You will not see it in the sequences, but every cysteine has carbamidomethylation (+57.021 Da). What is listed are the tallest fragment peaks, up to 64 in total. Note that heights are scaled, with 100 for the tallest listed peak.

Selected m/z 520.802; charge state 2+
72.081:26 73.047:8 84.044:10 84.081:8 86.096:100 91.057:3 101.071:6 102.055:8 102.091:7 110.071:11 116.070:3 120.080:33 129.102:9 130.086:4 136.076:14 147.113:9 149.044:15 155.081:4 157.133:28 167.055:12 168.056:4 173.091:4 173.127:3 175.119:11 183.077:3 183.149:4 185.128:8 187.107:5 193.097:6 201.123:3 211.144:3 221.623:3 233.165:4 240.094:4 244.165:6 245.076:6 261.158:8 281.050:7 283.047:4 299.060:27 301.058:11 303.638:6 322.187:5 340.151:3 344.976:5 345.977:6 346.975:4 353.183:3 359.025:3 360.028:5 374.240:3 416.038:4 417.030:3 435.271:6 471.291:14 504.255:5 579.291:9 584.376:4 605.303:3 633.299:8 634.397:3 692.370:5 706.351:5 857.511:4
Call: EDIVIPLNK (0.99)
Mods: none
Molecular formula: C47H81N11O15
Explained intensity: 38%
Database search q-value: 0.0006
Measured neutral mass: 1039.589 Da
Peak labels:
* 72.081 = Imm-V
* 84.044 = Imm-E-H2O
* 84.081 = Imm-K-NH3
* 86.096 = Imm-L/I
* 102.055 = a1
* 129.102 = y1-H2O
* 130.086 = y1-NH3
* 147.113 = y1
* 245.076 = b2
* 261.158 = y2
* 340.151 = b3-H2O
* 374.240 = y3
* 471.291 = y4
* 584.376 = y5

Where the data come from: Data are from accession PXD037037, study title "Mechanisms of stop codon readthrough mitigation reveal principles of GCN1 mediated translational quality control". Species listed for the study: Caenorhabditis elegans and Homo sapiens. Enzymatic digestion was performed using trypsin. Which instrument and fragmentation? Q Exactive HF and HCD.